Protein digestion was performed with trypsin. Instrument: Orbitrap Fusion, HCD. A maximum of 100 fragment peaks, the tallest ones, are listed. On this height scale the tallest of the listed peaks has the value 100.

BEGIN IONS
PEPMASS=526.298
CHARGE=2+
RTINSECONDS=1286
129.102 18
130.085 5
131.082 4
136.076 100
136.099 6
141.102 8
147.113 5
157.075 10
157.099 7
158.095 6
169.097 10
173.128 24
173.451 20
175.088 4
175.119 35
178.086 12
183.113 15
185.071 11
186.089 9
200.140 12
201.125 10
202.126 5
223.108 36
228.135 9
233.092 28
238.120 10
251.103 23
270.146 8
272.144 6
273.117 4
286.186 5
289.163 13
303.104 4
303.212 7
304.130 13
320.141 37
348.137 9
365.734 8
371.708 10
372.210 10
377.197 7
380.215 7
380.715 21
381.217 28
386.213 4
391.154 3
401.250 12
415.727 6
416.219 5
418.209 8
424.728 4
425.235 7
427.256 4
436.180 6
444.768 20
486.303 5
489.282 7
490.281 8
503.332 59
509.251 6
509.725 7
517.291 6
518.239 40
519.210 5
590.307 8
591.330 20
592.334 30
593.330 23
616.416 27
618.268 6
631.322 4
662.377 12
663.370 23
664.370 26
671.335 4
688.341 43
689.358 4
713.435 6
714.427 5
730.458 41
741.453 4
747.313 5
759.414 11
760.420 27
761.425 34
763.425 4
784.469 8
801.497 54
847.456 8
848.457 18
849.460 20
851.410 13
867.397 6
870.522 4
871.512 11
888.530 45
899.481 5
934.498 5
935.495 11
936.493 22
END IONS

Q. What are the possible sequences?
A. YSANISLKR
Match probability: 99%
Lower-ranked matches: none in contention

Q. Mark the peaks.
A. Y immonium 136.08, y1-NH3 158.10, y1 175.12, a2 223.11, b2-H2O 233.09, b2 251.10, y2-NH3 286.19, y2 303.21, b3-H2O 304.13, y6 2+ 365.73, y7 2+ 401.25, b4 436.18, y8 2+ 444.77, y4-NH3 486.30, y4 503.33, precursor-H2O 2+ 517.29, y5 616.42, y6-NH3 713.44, y6 730.46, y7-NH3 784.47, y7 801.50, y8-H2O 870.52, y8 888.53